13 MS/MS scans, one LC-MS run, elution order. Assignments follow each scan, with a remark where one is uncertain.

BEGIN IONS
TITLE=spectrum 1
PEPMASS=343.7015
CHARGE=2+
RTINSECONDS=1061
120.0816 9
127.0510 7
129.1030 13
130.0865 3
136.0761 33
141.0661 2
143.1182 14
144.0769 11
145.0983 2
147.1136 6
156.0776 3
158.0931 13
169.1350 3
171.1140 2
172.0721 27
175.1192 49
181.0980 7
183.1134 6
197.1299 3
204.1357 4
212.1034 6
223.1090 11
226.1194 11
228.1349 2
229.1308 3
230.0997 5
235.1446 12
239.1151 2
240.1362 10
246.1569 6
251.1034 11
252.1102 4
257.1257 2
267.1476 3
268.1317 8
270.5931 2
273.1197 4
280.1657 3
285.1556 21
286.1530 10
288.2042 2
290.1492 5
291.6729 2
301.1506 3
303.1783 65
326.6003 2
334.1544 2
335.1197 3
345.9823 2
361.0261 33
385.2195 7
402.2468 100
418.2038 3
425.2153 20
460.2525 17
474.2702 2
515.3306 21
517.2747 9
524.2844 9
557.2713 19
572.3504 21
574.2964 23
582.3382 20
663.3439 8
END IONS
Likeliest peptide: NGLVGAR (firm, 99%)
Mods: none
Chemical formula: C28H51N11O9
Mass error: +1.9 ppm
Organism: Brucella abortus
Order not shown by the fragments: none
Assigned peaks: y4 = 402.2468; y3 = 303.1783; y1 = 175.1192; b2 = 172.0721; b3 = 285.1556; y6 = 572.3504; y5 = 515.3306; int(GL-CO) = 143.1182; y1-NH3 = 158.0931; a2 = 144.0769; y3-NH3 = 286.1530; b3-NH3 = 268.1317; y4-NH3 = 385.2195; y2 = 246.1569; y2-NH3 = 229.1308; b3-H2O = 267.1476; int(GL) = 171.1140; int(VGA) = 228.1349

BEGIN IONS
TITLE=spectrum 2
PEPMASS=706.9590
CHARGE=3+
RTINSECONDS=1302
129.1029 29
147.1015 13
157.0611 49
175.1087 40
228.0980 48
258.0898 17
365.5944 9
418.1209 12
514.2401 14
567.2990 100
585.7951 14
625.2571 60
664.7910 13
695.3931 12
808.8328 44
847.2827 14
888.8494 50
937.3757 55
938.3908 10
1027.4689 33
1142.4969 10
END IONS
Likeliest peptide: SSAPC[Carbamidomethyl]C[Carbamidomethyl]QWDGC[Carbamidomethyl]DKPGTHR (good, 90%)
Mods: carbamidomethylation on C5, carbamidomethylation on C6 and carbamidomethylation on C11
Chemical formula: C84H127N29O30S3
Mass error: +4.1 ppm
Organism: Brucella abortus
Order not shown by the fragments: S1-A3, C6-Q7, G10-D12, P14-R18
Assigned peaks: y5 = 567.2990; y15^3 = 625.2571; y15^2 = 937.3757; y14^2 = 888.8494; b2-H2O = 157.0611; b3-H2O = 228.0980; y13^2 = 808.8328; y9 = 1027.4689; int(PC[Carbamidomethyl]) = 258.0898; y9^2 = 514.2401; int(PC[Carbamidomethyl]C[Carbamidomethyl]QWD) = 847.2827; y11^2 = 664.7910; int(PC[Carbamidomethyl]C[Carbamidomethyl]) = 418.1209; y6 = 695.3931; y10 = 1142.4969

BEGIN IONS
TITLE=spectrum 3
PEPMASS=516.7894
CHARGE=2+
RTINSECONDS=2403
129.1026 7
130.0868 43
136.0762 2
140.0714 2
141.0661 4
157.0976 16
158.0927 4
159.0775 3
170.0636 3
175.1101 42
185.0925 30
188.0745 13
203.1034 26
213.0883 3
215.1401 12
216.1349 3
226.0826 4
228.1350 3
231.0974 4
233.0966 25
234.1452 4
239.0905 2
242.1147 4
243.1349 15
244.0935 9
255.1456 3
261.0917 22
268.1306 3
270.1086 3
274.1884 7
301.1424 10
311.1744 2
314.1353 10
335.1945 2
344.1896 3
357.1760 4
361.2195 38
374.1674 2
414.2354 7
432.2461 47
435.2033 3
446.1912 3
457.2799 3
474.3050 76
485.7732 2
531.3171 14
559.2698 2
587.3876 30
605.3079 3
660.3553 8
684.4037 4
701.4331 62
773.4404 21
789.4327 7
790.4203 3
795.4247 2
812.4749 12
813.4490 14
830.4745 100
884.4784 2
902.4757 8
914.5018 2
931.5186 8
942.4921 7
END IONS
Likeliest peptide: TTENILSVR (firm, 99%)
Mods: none
Chemical formula: C43H77N13O16
Mass error: +3.0 ppm
Organism: Brucella abortus
Order not shown by the fragments: V8-R9
Assigned peaks: y7 = 830.4745; y4 = 474.3050; y6 = 701.4331; a2 = 175.1101; y3 = 361.2195; b2-H2O = 185.0925; y5 = 587.3876; b2 = 203.1034; y7-NH3 = 813.4490; b3-H2O = 314.1353; int(EN) = 244.0935; y8 = 931.5186; y2 = 274.1884; int(ENI) = 357.1760; int(EN-H2O) = 226.0826; y6-NH3 = 684.4037; y1-NH3 = 158.0927; int(TE) = 231.0974; y4-NH3 = 457.2799; int(NI) = 228.1350; b4 = 446.1912; y3-NH3 = 344.1896; int(TE-H2O) = 213.0883; y8-NH3 = 914.5018; b5 = 559.2698
Likely also present: MELEVPTSK, 2+, precursor 517.27. Ions: y2 = 234.1452; b2 = 261.0917; y3 = 335.1945; y4 = 432.2461; y5 = 531.3171; y6 = 660.3553; y7 = 773.4404

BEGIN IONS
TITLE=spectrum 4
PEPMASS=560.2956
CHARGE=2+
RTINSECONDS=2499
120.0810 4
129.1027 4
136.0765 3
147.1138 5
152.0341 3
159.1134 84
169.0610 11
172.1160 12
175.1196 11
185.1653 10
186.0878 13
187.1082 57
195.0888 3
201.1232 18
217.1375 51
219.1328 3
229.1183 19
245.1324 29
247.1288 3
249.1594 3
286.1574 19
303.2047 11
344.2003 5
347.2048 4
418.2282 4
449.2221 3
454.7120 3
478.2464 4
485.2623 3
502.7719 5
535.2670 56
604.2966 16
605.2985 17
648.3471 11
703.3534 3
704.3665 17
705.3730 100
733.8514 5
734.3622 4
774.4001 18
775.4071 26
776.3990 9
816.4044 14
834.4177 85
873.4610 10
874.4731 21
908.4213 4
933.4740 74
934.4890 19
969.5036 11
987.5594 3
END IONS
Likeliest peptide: SVVEGLGMATR (firm, 99%)
Mods: none
Chemical formula: C46H82N14O16S
Mass error: +1.1 ppm
Organism: Brucella abortus
Order not shown by the fragments: S1-V2, A9-T10
Assigned peaks: y7 = 705.3730; y8 = 834.4177; a2 = 159.1134; b2 = 187.1082; y5 = 535.2670; int(VE) = 229.1183; int(VE-CO) = 201.1232; y8-H2O = 816.4044; y6 = 648.3471; y1 = 175.1196; y4 = 478.2464; y3 = 347.2048

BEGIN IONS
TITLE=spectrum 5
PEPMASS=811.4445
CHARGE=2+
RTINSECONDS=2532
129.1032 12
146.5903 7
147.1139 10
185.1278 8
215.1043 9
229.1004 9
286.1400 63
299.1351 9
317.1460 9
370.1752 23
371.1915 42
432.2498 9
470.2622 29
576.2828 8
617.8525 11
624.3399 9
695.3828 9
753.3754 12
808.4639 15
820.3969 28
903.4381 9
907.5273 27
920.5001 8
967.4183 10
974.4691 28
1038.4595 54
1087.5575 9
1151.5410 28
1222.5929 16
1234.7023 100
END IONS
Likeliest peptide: ASGTAPMVVLATAHPAK (good, 90%)
Mods: none
Chemical formula: C71H120N20O21S
Mass error: +5.4 ppm
Organism: Brucella abortus
Order not shown by the fragments: A1-T4, P6-V8, T12-A16
Assigned peaks: y12 = 1234.7023; y9 = 907.5273; b5-H2O = 370.1752; y8 = 808.4639; y1-H2O = 129.1032; y12^2 = 617.8525; y1 = 147.1139; y6 = 624.3399; b4-H2O = 299.1351; b4 = 317.1460; y7 = 695.3828
Likely also present: VDALAIAM[Oxidation]GTSHGAYK, 2+, precursor 810.91. Ions: b2 = 215.1043; b3 = 286.1400; b5 = 470.2622; y8 = 820.3969; y12 = 1222.5929

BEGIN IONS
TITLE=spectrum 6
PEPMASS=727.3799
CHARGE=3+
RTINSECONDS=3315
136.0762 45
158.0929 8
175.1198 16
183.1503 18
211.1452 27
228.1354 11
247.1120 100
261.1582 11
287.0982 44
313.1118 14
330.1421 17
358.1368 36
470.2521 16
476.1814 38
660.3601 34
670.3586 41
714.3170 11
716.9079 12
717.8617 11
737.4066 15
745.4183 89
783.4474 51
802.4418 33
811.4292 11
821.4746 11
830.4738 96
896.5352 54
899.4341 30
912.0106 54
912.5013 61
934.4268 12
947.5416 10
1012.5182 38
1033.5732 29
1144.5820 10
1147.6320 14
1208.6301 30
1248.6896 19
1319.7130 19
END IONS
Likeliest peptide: GDNAYGIGLATNHLISLGHTR (firm, 99%)
Mods: none
Chemical formula: C94H150N30O30
Mass error: +2.0 ppm
Organism: Brucella abortus
Order not shown by the fragments: G1-N3, G6-I7, S16-L17, G18-T20
Assigned peaks: y16^2 = 830.4738; y14^2 = 745.4183; y8 = 896.5352; y17^2 = 912.0106; y7 = 783.4474; imm Y = 136.0762; b3 = 287.0982; y6 = 670.3586; b4 = 358.1368; y12^2 = 660.3601; y9 = 1033.5732; y11 = 1248.6896; y12 = 1319.7130; a4 = 330.1421; y4 = 470.2521; y1 = 175.1198; y10 = 1147.6320; y13^2 = 716.9079; int(GIG) = 228.1354; y16-H2O^2 = 821.4746; y1-NH3 = 158.0929

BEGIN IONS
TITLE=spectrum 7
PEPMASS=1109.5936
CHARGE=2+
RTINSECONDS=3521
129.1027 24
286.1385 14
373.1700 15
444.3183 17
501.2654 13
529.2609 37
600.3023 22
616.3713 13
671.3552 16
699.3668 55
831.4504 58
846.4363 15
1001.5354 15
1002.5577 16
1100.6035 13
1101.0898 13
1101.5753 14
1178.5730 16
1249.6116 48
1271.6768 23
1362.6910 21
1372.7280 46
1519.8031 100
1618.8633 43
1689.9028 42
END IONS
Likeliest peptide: DKEGVAVFTGNVAVSQGDALLK (good, 90%)
Mods: none
Chemical formula: C97H160N26O33
Mass error: +3.8 ppm
Organism: Brucella abortus
Order not shown by the fragments: D1-E3, G4-V5, G10-V14, S15-Q16, G17-D18, A19-K22
Assigned peaks: y15 = 1519.8031; y8 = 831.4504; b7 = 699.3668; y14 = 1372.7280; y16 = 1618.8633; y17 = 1689.9028; b5 = 529.2609; y1-H2O = 129.1027; y13 = 1271.6768; b6 = 600.3023; y4 = 444.3183; b3 = 373.1700; b8 = 846.4363; int(EGV) = 286.1385; p-NH3^2 = 1101.0898; p-H2O^2 = 1100.6035; y6 = 616.3713; a5 = 501.2654

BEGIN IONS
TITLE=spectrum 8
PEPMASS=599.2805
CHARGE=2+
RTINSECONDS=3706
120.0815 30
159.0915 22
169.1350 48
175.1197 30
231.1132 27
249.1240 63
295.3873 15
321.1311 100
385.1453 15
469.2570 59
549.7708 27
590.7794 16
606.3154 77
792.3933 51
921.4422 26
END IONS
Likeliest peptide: EFEWHFFR (firm, 99%)
Mods: none
Chemical formula: C60H72N14O13
Mass error: +5.1 ppm
Organism: Brucella abortus
Order not shown by the fragments: E1-F2
Assigned peaks: y4 = 606.3154; a2 = 249.1240; y3 = 469.2570; y5 = 792.3933; imm F = 120.0815; y1 = 175.1197; y6 = 921.4422; imm W = 159.0915

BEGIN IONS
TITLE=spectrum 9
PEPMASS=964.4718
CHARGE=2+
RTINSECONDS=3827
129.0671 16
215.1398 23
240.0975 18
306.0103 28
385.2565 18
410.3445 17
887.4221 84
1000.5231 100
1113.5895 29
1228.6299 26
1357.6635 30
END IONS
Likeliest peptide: ELEQAEDILGYETYVR (good, 90%)
Mods: none
Chemical formula: C85H130N20O31
Mass error: +4.1 ppm
Organism: Brucella abortus
Order not shown by the fragments: E1-A5, G10-R16
Assigned peaks: y8 = 1000.5231; y7 = 887.4221; y11 = 1357.6635; y9 = 1113.5895; y10 = 1228.6299; a2 = 215.1398

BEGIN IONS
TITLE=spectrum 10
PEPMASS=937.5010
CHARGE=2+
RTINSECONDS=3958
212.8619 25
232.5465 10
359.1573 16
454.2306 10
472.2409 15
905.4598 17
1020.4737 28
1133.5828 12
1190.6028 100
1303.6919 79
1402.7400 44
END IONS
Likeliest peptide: TAADIVLGLDTNLTTEAR (good, 90%)
Mods: none
Chemical formula: C79H136N22O30
Mass error: +4.4 ppm
Organism: Brucella abortus
Order not shown by the fragments: T1-D4, L9-D10, T11-R18
Assigned peaks: y11 = 1190.6028; y12 = 1303.6919; y13 = 1402.7400; y8 = 905.4598; b4 = 359.1573; b5 = 472.2409; y10 = 1133.5828; b5-H2O = 454.2306

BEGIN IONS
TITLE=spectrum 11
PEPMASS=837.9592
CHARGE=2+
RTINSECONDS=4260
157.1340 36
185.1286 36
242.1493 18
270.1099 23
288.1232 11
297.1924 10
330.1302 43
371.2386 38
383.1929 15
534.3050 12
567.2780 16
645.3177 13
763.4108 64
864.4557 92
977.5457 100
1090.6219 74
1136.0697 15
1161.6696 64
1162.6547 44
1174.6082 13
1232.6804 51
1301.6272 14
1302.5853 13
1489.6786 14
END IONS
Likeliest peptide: EEALAALLTGATYPVR (firm, 99%)
Mods: none
Chemical formula: C75H123N19O24
Mass error: +3.0 ppm
Organism: Brucella abortus
Order not shown by the fragments: E1-A3, G10-T12, P14-R16
Assigned peaks: y9 = 977.5457; y8 = 864.4557; y10 = 1090.6219; y11 = 1161.6696; y7 = 763.4108; y12 = 1232.6804; b3 = 330.1302; y3 = 371.2386; int(AL-CO) = 157.1340; int(AL) = 185.1286; b6-H2O = 567.2780; y4 = 534.3050

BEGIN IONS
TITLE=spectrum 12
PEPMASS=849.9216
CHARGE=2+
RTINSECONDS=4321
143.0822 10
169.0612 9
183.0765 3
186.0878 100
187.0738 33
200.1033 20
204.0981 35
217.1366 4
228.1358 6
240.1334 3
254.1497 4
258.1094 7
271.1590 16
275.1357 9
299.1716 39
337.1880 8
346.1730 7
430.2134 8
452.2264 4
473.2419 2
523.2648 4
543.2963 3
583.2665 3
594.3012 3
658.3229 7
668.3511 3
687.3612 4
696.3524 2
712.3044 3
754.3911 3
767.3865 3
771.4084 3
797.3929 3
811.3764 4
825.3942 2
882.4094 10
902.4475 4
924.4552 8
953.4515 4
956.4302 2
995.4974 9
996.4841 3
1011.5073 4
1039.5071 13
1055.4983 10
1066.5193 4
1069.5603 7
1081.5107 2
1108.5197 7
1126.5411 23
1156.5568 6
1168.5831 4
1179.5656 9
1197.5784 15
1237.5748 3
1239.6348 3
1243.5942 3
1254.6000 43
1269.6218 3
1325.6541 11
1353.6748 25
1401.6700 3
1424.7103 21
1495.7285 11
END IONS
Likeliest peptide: ANIMLDLMHSAGVAAQG (firm, 99%)
Mods: none
Chemical formula: C71H119N21O23S2
Mass error: +3.4 ppm
Organism: Brucella abortus
Order not shown by the fragments: A1-N2, Q16-G17
Assigned peaks: b2 = 186.0878; b12 = 1254.6000; b3 = 299.1716; y2 = 204.0981; y2-NH3 = 187.0738; b13 = 1353.6748; b10 = 1126.5411; b14 = 1424.7103; int(AQ) = 200.1033; b11 = 1197.5784; b9 = 1039.5071; b15 = 1495.7285; int(AA) = 143.0822; b11-H2O = 1179.5656; y3 = 275.1357; b2-NH3 = 169.0612; b4 = 430.2134; y3-NH3 = 258.1094; b6 = 658.3229; y4 = 346.1730; b10-H2O = 1108.5197; int(NI) = 228.1358; y12 = 1156.5568; b8 = 902.4475; a9 = 1011.5073; b7 = 771.4084; y13 = 1269.6218; y9 = 797.3929; b12-NH3 = 1237.5748; b5 = 543.2963; int(IMLD) = 473.2419

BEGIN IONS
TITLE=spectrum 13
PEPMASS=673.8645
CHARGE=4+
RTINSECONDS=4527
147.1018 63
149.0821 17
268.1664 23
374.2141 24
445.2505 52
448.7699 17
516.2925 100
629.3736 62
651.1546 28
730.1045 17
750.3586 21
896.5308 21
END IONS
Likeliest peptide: LANPIAADMSDMRPSLLPGLLAAAQR (tentative, 60%)
Assigned peaks: y5 = 516.2925; y6 = 629.3736; y4 = 445.2505; y3 = 374.2141; int(LPG) = 268.1664; y9 = 896.5308; y9^2 = 448.7699

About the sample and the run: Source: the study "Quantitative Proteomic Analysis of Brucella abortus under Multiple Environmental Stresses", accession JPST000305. This sample is of Brucella abortus origin. Sample conditions: strain: 104-M; material: cells. Proteolysis: trypsin. Spectra from Q Exactive.